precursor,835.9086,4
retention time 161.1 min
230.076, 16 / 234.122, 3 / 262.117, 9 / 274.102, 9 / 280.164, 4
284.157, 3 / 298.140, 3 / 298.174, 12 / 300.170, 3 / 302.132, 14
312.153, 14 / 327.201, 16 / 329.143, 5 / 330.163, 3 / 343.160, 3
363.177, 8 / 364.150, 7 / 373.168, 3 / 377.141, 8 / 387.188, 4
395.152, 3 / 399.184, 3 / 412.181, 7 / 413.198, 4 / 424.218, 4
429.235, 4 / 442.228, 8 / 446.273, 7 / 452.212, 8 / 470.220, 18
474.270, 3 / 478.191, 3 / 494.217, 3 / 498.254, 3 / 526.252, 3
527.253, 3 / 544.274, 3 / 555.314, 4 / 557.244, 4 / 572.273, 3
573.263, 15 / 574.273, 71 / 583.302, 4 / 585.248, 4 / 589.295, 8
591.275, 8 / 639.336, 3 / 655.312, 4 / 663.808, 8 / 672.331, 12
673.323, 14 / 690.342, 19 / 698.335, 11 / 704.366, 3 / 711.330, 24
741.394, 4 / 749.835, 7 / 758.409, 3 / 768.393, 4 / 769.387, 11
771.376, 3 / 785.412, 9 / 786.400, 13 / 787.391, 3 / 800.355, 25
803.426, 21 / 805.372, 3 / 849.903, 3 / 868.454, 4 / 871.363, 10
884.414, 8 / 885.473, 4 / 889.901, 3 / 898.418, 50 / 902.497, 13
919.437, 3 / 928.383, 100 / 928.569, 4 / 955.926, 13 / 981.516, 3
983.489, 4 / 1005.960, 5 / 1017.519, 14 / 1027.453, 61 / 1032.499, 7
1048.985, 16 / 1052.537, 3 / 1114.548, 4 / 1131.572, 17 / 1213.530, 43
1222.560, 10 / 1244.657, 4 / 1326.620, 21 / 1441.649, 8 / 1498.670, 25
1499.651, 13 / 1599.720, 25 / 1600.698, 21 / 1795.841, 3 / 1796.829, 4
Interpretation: VLNFDTLVDNISVDPVTGDLWVGC(+57.02)HPNGMR (prob. 0.99)
Chemical formula: C146H226N40O46S2
Error: +1.1 ppm
Intensity explained: 82%
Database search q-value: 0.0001
Order not fixed by the main ion series: V1-N3, S12-V13, P26-N27, G28-R30
What each peak is: {"int. DN": 230.076, "int. NF-28": 234.122, "int. NF": 262.117, "int. TGD": 274.102, "int. PVT-18": 280.164, "int. PVT": 298.174, "int. LW": 300.170, "int. SVD": 302.132, "int. VDP": 312.153, "b3": 327.201, "int. VDN": 329.143, "int. DTL": 330.163, "y9^3": 343.160, "y3": 363.177, "int. FDT": 364.150, "int. VTGD": 373.168, "int. NFD": 377.141, "int. TGDL": 387.188, "int. SVDP": 399.184, "int. DPVT": 413.198, "int. DTLV": 429.235, "int. LVDN": 442.228, "a4": 446.273, "int. PVTGD": 470.220, "b4": 474.270, "int. NFDT": 478.191, "y5-17": 557.244, "b5-17": 572.273, "y5": 574.273, "int. PVTGDL": 583.302, "b5": 589.295, "y11-17^2": 655.312, "y11^2": 663.808, "b6-18": 672.331, "b6-17": 673.323, "b6": 690.342, "y6": 711.330, "y13^2": 749.835, "b7-18": 785.412, "b7-17": 786.400, "y14^2": 800.355, "b7": 803.426, "y15^2": 849.903, "y7": 871.363, "y24^3": 884.414, "b8-17": 885.473, "y16-17^2": 889.901, "y16^2": 898.418, "b8": 902.497, "y8": 928.383, "y17^2": 955.926, "b9": 1017.519, "y9": 1027.453, "y19^2": 1048.985, "b10-17": 1114.548, "b10": 1131.572, "y10": 1213.530, "b11": 1244.657, "y11": 1326.620, "y12": 1441.649, "y13": 1498.670, "y14": 1599.720, "y16": 1795.841, "y16 M+1": 1796.829}

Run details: Protease for the digest: trypsin. The mass spectrometer was Q Exactive Plus.